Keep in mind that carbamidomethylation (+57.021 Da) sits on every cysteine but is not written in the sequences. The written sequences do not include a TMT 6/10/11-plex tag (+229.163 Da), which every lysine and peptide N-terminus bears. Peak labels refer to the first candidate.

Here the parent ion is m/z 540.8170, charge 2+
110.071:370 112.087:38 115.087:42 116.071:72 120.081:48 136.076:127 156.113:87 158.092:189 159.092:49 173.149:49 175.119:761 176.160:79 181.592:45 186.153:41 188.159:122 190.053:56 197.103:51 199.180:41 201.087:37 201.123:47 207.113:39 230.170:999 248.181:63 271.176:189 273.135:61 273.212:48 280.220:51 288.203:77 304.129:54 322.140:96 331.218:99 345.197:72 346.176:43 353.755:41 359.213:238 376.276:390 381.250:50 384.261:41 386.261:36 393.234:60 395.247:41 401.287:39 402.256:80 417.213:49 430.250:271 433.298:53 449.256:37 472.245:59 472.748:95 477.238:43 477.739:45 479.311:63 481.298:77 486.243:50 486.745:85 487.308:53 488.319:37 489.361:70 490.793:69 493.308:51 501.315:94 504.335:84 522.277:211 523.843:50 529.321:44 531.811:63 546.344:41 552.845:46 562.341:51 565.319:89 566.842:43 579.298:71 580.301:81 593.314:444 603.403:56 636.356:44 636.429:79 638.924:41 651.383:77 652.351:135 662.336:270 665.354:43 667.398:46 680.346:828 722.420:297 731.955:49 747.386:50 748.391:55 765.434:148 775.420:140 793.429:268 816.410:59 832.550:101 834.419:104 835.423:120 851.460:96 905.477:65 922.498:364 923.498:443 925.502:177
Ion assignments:
175.119  y1 +R
288.203  y2 +L
401.287  y3 +L
488.319  y4 +S
651.383  y5 +Y
722.420  y6 +A
359.213  b1 +E
430.250  b2 +A
593.314  b3 +Y
680.346  b4 +S
793.429  b5 +L
158.092  y1-NH3
271.176  y2-NH3
384.261  y3-NH3
662.336  b4-H2O
775.420  b5-H2O
331.218  a1
402.256  a2
565.319  a3
652.351  a4
765.434  a5
531.811  p-H2O++
304.129  int. AYS-H2O
322.140  int. AYS
112.087  R-NH3 immonium
136.076  Y immonium
230.170  tag ion
Possible sequences:
1. EAYSLLR, 99%
Theoretical neutral mass: 1079.6178 Da
Error: +1.5 ppm
Bonds covered: 6 of 6
Measured neutral mass: 1079.619 Da
Order not shown by the fragments: none

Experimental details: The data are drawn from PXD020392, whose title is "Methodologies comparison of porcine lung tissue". The sample was prepared from Sus scrofa domesticus. Digest: trypsin. Instrument: Orbitrap Fusion Lumos (fragmentation by HCD).